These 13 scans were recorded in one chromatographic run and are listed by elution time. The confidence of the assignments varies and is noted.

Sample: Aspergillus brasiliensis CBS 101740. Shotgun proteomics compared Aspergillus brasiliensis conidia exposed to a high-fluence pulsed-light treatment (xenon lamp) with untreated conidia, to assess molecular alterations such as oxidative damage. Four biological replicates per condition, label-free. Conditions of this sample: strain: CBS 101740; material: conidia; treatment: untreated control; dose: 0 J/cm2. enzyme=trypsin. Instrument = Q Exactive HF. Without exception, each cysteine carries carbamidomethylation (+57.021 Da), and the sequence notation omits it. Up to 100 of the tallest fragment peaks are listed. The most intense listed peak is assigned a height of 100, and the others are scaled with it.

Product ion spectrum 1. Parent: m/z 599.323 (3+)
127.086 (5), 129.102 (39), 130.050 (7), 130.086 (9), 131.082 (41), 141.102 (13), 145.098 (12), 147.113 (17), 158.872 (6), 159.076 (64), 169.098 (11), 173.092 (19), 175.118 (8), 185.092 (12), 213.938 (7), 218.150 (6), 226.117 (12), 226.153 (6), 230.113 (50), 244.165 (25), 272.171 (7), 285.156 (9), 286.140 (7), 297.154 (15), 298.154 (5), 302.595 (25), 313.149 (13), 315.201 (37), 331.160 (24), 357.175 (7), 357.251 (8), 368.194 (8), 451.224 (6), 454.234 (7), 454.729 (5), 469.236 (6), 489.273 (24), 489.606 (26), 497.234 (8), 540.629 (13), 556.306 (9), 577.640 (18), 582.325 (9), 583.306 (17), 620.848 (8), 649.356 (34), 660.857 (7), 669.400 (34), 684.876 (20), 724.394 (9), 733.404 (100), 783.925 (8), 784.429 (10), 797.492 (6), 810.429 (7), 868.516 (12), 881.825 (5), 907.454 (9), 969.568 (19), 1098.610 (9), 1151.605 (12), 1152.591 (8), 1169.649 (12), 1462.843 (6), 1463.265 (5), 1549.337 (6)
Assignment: SAATPAGAAETAKPKEPAK
P(correct): 0.99
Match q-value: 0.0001
Protein's organism: Aspergillus brasiliensis
Residues the ladder does not order: S1-A2, P14-E16
Ions assigned: [(147.11, "y1 +K"), (218.15, "y2 +A"), (315.20, "y3 +P"), (669.40, "y6 +PKE"), (797.49, "y7 +K"), (868.52, "y8 +A"), (969.57, "y9 +T"), (1098.61, "y10 +E"), (1169.65, "y11 +A"), (620.85, "y12++ +A"), (649.36, "y13++ +G"), (684.88, "y14++ +A"), (733.40, "y15++ +P"), (783.93, "y16++ +T"), (159.08, "b2 +SA"), (230.11, "b3 +A"), (331.16, "b4 +T"), (129.10, "y1-H2O"), (130.09, "y1-NH3"), (724.39, "y15-H2O++"), (810.43, "y17-H2O++"), (313.15, "b4-H2O"), (131.08, "a2"), (141.10, "int PA-CO"), (145.10, "int AT-CO"), (169.10, "int PA"), (173.09, "int AT"), (226.12, "int PAG"), (226.15, "int KP"), (297.15, "int PAGA"), (368.19, "int PAGAA"), (497.23, "int PAGAAE"), (784.43, "y16++ 13C")]

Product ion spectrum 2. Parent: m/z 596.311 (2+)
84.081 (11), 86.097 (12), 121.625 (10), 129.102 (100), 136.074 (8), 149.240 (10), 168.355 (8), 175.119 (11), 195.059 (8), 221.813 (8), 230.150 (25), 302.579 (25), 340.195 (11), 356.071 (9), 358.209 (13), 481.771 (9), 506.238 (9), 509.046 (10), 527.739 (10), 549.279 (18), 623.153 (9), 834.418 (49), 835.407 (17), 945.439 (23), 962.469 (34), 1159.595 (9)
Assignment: TKQGLDTLCR
P(correct): 0.90
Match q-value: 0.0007
Protein's organism: Aspergillus brasiliensis
Residues the ladder does not order: T1-K2, G4-D6, T7-C9
Ions assigned: [(175.12, "y1 +R"), (549.28, "y4 +TLC"), (834.42, "y7 +GLD"), (962.47, "y8 +Q"), (230.15, "b2 +TK"), (358.21, "b3 +Q"), (945.44, "y8-NH3"), (340.20, "b3-H2O"), (84.08, "immonium K-NH3"), (86.10, "immonium L/I")]

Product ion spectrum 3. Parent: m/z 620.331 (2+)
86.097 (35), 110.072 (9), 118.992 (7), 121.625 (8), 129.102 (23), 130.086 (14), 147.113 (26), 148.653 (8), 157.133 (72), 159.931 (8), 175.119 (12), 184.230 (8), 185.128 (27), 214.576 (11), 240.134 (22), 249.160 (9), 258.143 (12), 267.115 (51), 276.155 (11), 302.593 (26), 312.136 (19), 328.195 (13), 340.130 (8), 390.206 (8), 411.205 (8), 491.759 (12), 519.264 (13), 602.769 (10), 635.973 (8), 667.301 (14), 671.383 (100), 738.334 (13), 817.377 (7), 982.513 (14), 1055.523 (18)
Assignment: AIESHEALLEK
P(correct): 0.99
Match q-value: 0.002
Protein's organism: Aspergillus brasiliensis
Residues the ladder does not order: A1-I2, E3-E6
Ions assigned: [(147.11, "y1 +K"), (276.16, "y2 +E"), (1055.52, "y9"), (185.13, "b2 +AI"), (667.30, "b6"), (738.33, "b7 +A"), (129.10, "y1-H2O"), (130.09, "y1-NH3"), (258.14, "y2-H2O"), (519.26, "y9-H2O++"), (157.13, "a2"), (86.10, "immonium L/I"), (110.07, "immonium H")]

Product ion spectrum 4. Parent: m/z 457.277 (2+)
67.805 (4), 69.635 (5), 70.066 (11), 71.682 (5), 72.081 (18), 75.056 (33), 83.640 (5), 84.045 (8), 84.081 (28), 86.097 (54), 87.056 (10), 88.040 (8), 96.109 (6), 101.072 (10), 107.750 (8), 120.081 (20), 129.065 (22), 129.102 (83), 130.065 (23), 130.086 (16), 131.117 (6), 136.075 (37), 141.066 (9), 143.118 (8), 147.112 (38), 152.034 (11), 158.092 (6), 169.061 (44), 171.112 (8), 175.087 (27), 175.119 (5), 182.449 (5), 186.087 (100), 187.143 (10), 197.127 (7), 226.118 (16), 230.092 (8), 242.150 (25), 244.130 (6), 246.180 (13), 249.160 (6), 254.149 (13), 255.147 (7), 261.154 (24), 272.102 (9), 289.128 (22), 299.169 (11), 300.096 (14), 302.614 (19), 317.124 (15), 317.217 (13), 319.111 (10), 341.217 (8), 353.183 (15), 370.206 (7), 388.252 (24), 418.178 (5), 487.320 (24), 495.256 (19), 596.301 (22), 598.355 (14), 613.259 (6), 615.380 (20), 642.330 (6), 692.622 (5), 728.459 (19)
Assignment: GQLQVAAVK
P(correct): 0.99
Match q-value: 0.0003
Protein's organism: Aspergillus brasiliensis
Residues the ladder does not order: G1-Q2
Ions assigned: [(147.11, "y1 +K"), (246.18, "y2 +V"), (317.22, "y3 +A"), (388.25, "y4 +A"), (487.32, "y5 +V"), (615.38, "y6 +Q"), (728.46, "y7 +L"), (186.09, "b2 +GQ"), (299.17, "b3 +L"), (129.10, "y1-H2O"), (130.09, "y1-NH3"), (598.36, "y6-NH3"), (169.06, "b2-NH3"), (158.09, "a2"), (242.15, "int VAA"), (341.22, "int LQV"), (370.21, "int QLQ"), (72.08, "immonium V"), (84.05, "immonium Q-NH3"), (84.08, "immonium K-NH3"), (86.10, "immonium L/I"), (101.07, "immonium Q")]

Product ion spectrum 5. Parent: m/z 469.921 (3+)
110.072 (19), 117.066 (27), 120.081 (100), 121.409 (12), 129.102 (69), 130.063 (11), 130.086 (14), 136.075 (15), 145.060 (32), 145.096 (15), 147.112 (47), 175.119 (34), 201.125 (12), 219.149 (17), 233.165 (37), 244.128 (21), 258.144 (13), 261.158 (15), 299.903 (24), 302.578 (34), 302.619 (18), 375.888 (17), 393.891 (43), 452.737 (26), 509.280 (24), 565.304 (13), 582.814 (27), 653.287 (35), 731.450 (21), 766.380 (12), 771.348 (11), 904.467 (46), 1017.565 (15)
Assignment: SGVFLGSKDEIQK
P(correct): 0.90
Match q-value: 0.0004
Protein's organism: Aspergillus brasiliensis
Residues the ladder does not order: S1-G2, G6-Q12
Ions assigned: [(147.11, "y1 +K"), (904.47, "y8"), (452.74, "y8++"), (1017.57, "y9 +L"), (509.28, "y9++"), (582.81, "y10++ +F"), (145.06, "b2 +SG"), (244.13, "b3 +V"), (129.10, "y1-H2O"), (130.09, "y1-NH3"), (258.14, "y2-NH3"), (117.07, "a2"), (233.17, "int FL-CO"), (261.16, "int FL"), (120.08, "immonium F")]

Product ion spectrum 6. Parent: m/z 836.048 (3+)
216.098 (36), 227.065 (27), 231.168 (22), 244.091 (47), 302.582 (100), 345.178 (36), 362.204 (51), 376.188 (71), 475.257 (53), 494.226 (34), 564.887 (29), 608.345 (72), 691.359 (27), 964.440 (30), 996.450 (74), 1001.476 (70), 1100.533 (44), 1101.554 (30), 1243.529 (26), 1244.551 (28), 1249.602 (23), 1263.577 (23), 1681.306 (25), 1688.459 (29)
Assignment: NESGKPAVEDTDYVDTYKAM[+15.9949]EK
P(correct): 0.60
Ions assigned: [(494.23, "y4"), (1001.48, "y8"), (1100.53, "y9 +V"), (1263.58, "y10 +Y"), (244.09, "b2 +NE"), (1243.53, "b12"), (227.07, "b2-NH3"), (216.10, "a2")]

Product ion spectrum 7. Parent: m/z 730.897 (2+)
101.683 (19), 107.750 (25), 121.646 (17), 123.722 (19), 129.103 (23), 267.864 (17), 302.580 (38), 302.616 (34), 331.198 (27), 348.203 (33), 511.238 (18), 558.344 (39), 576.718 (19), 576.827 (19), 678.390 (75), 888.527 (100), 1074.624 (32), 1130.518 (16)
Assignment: SNGQSVPIPLHPSK
P(correct): 0.90
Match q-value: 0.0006
Protein's organism: Aspergillus brasiliensis
Residues the ladder does not order: S1-Q4, S5-V6, P7-I8, P9-H11, P12-K14
Ions assigned: [(331.20, "y3 +PSK"), (678.39, "y6 +PLH"), (888.53, "y8 +PI"), (1074.62, "y10 +SV"), (129.10, "y1-H2O"), (348.20, "int PLH"), (558.34, "int PIPLH")]

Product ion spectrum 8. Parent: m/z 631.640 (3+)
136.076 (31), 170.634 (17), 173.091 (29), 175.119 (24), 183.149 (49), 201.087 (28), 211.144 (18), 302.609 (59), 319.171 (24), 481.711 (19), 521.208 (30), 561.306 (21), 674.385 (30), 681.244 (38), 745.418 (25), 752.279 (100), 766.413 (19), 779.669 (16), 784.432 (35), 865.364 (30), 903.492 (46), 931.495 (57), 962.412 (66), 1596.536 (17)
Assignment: VGDRVVASFPIACGECR
P(correct): 0.90
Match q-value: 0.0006
Protein's organism: Aspergillus brasiliensis
Residues the ladder does not order: V1-S8, G14-C16
Ions assigned: [(175.12, "y1 +R"), (521.21, "y4 +GEC"), (681.24, "y5 +C"), (752.28, "y6 +A"), (865.36, "y7 +I"), (962.41, "y8 +P"), (481.71, "y8++"), (784.43, "b8"), (931.50, "b9 +F"), (766.41, "b8-H2O"), (183.15, "int PI-CO"), (211.14, "int PI")]

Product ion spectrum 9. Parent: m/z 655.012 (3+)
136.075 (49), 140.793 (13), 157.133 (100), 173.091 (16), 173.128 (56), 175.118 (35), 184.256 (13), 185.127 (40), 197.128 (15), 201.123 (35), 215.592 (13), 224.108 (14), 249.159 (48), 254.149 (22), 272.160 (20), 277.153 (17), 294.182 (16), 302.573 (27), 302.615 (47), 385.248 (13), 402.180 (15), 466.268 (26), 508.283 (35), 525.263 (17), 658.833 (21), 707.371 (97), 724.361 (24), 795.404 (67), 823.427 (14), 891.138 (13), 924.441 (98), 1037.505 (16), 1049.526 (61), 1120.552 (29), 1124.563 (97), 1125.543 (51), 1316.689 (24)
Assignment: LYTATPPVAPELEDYKR
P(correct): 0.99
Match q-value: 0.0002
Protein's organism: Aspergillus brasiliensis
Residues the ladder does not order: L1-Y2, T3-T5, P7-V8, P10-E11, L12-D14, Y15-K16
Ions assigned: [(175.12, "y1 +R"), (466.27, "y3 +YK"), (823.43, "y6 +LED"), (1049.53, "y8 +PE"), (525.26, "y8++"), (1120.55, "y9 +A"), (1316.69, "y11 +PV"), (658.83, "y11++"), (707.37, "y12++ +P"), (277.15, "b2 +LY"), (249.16, "a2"), (294.18, "int PPV"), (136.08, "immonium Y")]

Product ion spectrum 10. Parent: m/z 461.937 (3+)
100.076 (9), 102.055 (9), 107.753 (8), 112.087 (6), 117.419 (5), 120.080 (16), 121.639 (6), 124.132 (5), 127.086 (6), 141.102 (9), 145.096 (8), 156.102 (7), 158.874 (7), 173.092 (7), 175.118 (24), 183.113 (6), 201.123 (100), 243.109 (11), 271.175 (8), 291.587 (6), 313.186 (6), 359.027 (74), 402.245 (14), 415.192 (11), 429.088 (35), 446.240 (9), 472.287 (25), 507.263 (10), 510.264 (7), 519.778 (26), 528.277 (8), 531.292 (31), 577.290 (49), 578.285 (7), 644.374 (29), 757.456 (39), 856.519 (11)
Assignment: ATGGQIVLLENLR
P(correct): 0.99
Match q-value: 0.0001
Protein's organism: Aspergillus brasiliensis
Residues the ladder does not order: A1-T2, G3-Q5, N11-L12
Ions assigned: [(175.12, "y1 +R"), (402.25, "y3 +NL"), (531.29, "y4 +E"), (644.37, "y5 +L"), (757.46, "y6 +L"), (856.52, "y7 +V"), (173.09, "b2 +AT"), (415.19, "b5 +GGQ"), (528.28, "b6 +I"), (271.18, "y2-NH3"), (510.26, "b6-H2O"), (145.10, "a2"), (243.11, "int GGQ"), (102.06, "immonium E"), (112.09, "immonium R-NH3")]

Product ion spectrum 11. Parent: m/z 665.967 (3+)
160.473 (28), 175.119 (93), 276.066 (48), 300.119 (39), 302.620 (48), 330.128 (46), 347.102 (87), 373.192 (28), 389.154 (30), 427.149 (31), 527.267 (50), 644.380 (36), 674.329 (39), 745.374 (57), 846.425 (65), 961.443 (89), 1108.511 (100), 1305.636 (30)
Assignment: ICDAVDDVFDTAFSHQR
P(correct): 0.99
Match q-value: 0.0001
Protein's organism: Aspergillus brasiliensis
Residues the ladder does not order: I1-D3, A4-V8, S14-Q16
Ions assigned: [(175.12, "y1 +R"), (527.27, "y4 +SHQ"), (674.33, "y5 +F"), (745.37, "y6 +A"), (373.19, "y6++"), (846.43, "y7 +T"), (961.44, "y8 +D"), (1108.51, "y9 +F"), (389.15, "b3 +ICD"), (276.07, "int CD"), (330.13, "int VDD"), (347.10, "int CDA")]

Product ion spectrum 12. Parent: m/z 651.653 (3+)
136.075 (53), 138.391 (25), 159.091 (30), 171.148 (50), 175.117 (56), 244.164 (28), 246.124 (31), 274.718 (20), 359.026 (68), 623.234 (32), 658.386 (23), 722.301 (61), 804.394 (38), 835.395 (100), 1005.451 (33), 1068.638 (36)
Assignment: [-17.0265]-QTTDHGVLISNTDNWLR
P(correct): 0.90
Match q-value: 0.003
Protein's organism: Aspergillus brasiliensis
Residues the ladder does not order: Q1-G6, S10-N11, T12-L16
Ions assigned: [(175.12, "y1 +R"), (804.39, "y6"), (1005.45, "y8 +SN"), (623.23, "b6"), (722.30, "b7 +V"), (835.40, "b8 +L"), (159.09, "immonium W")]

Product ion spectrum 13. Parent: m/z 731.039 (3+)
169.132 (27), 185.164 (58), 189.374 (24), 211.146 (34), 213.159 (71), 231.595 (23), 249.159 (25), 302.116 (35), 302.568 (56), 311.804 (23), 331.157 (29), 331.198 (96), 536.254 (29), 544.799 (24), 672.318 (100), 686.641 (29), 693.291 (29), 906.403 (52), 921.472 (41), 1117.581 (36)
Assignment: IVAPIPGM[+15.9949]YVEVSFPEDPSK
P(correct): 0.60
Ions assigned: [(331.20, "y3 +PSK"), (672.32, "y6 +PED"), (906.40, "y8 +SF"), (213.16, "b2 +IV"), (185.16, "a2"), (211.15, "int PI"), (302.12, "int PGM[+15.9949]"), (693.29, "int PGM[+15.9949]YVE")]